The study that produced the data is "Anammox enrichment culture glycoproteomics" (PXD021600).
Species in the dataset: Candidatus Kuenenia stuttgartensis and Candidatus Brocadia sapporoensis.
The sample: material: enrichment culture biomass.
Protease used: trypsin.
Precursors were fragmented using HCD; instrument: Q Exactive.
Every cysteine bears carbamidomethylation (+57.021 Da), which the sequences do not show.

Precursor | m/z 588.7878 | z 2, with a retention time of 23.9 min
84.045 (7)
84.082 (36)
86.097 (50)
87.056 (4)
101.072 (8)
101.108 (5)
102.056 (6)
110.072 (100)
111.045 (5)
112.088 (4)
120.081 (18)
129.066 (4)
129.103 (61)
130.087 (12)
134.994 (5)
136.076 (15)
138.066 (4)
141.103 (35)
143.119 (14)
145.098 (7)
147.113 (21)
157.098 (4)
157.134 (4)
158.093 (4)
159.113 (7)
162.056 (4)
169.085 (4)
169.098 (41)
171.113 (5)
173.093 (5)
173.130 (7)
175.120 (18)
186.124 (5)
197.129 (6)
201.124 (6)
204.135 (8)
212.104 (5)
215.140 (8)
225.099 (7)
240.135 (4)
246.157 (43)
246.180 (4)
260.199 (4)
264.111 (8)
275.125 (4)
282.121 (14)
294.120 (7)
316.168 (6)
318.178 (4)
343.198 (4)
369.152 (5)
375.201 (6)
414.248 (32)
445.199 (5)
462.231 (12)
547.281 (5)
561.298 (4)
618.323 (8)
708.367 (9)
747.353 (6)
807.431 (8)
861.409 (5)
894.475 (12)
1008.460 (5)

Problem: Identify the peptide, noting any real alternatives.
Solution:
#1 PAFNEGVSGNGK: 99%

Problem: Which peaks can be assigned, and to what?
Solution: immonium E-H2O 84.045, immonium K-NH3 84.082, immonium N 87.056, immonium K 101.108, immonium E 102.056, immonium F 120.081, y1-H2O 129.103, y1-NH3 130.087, a2 141.103, y1 147.113, b2 169.098, y2-H2O 186.124, y2 204.135, b3 316.168, y3 318.178, y4 375.201, y5-NH3 445.199, y5 462.231, y6 561.298, y7 618.323, y9 861.409

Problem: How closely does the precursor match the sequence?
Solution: The error is +3.4 ppm, given a calculated m/z of 588.7858.

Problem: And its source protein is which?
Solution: Rhamnogalacturonan lyase domain-containing protein (kustd1713, Q1PZE4, Kuenenia stuttgartiensis), residues 156 to 167; it is shared, with other genes numbering 1.

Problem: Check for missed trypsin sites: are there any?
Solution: Missed sites: 0.

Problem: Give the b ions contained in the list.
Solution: b2 and b3.